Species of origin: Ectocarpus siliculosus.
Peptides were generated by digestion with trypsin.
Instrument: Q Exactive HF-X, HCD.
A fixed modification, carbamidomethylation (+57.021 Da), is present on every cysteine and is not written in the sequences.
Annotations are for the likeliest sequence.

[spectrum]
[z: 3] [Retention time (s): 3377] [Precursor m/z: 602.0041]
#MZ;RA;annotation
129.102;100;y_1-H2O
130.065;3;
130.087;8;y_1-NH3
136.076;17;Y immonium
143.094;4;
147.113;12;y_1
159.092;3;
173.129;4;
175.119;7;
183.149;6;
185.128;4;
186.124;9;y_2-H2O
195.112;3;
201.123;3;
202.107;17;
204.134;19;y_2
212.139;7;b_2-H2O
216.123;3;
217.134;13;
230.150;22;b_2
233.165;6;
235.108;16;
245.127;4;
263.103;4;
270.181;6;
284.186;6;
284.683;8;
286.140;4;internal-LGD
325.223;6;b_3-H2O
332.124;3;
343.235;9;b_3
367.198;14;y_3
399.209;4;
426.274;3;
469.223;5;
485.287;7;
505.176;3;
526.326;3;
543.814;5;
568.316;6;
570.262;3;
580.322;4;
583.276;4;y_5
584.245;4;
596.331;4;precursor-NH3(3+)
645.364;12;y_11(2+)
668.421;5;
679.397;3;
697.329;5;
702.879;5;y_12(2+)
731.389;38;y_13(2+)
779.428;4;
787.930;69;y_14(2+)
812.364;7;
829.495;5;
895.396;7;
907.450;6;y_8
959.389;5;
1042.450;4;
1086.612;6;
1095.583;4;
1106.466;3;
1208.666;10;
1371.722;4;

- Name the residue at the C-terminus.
  That is lysine (K).

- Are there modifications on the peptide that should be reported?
  None.

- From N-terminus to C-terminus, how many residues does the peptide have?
  Peptide length = 16 residues.

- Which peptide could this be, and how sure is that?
  TKLGDILRPLNSEYGK (confidence 99%)